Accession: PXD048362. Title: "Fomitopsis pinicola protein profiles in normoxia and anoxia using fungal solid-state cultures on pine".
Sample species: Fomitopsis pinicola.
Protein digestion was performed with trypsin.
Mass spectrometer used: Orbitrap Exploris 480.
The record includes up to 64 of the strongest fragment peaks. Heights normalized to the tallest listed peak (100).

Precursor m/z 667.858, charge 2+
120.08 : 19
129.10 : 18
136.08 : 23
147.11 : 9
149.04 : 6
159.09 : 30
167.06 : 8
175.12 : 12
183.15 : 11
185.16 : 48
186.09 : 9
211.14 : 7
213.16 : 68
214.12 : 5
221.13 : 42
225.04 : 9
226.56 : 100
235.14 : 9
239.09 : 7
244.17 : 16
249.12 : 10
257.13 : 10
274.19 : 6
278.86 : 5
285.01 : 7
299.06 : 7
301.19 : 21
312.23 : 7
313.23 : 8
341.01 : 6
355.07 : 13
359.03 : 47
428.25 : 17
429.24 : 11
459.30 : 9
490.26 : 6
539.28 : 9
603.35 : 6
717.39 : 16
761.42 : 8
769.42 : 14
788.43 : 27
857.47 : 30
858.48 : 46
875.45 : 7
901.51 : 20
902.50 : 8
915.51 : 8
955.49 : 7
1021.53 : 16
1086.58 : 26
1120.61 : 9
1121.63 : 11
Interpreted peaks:
175.12 → y1
274.19 → y2
490.26 → y4
603.35 → y5
717.39 → y6
788.43 → y7
901.51 → y8
1086.58 → y10
249.12 → b2
221.13 → a2
120.08 → immonium F
Best match: TFGQLANLSEVR
Posterior probability: 0.99
Modifications: none
Elemental formula: C58H95N17O19
Monoisotopic mass: 1333.6990 Da
Share of listed intensity explained: 21%
Bonds covered: 8 of 11
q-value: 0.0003
From protein: Flavodoxin-like domain-containing protein (FOMPIDRAFT_100095, S8FHW4)
Protein positions: 190-201
Order taken from the database: T1-F2, G3-Q4, S9-E10